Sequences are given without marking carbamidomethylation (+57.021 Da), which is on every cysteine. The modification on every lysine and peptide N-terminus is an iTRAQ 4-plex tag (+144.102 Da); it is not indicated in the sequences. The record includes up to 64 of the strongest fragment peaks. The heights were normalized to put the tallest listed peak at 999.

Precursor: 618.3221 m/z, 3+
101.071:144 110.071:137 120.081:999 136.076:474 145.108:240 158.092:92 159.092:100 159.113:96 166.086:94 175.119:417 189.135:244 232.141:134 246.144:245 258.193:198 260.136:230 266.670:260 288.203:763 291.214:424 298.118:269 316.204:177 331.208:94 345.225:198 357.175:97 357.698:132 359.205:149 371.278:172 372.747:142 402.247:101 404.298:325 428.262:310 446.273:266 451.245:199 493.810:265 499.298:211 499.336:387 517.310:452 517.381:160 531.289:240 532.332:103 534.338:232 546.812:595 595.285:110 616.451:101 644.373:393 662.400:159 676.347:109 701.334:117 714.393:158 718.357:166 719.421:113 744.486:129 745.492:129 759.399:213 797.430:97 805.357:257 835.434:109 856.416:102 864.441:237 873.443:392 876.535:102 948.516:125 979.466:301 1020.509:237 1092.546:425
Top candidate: SITAQSTFNDLQDLR (0.99)
Calculated mass: 1851.9448 Da | Error: -0.2 ppm | Share of listed intensity explained: 41% | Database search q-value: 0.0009 | Termini: one end was not made by the enzyme | Residues the ladder does not order: Q5-T7, Q12-D13
Assigned peaks: y1 = 175.12 | y2 = 288.20 | y4 = 531.29 | y5 = 644.37 | y6 = 759.40 | y7 = 873.44 | y8 = 1020.51 | b1 = 232.14 | b2 = 345.23 | b3 = 446.27 | b4 = 517.31 | y1-NH3 = 158.09 | y7-NH3 = 856.42 | b3-H2O = 428.26 | b4-H2O = 499.30 | b6-H2O = 714.39 | int(DLQ) = 357.18 | imm Q = 101.07 | imm F = 120.08 | intact tag = 145.11

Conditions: Sample origin: Mus musculus. Sample details: material: sperm; itraq mix: Cmtm4 knockout and wild type. The peptides result from digestion with trypsin. The instrument used was Q Exactive.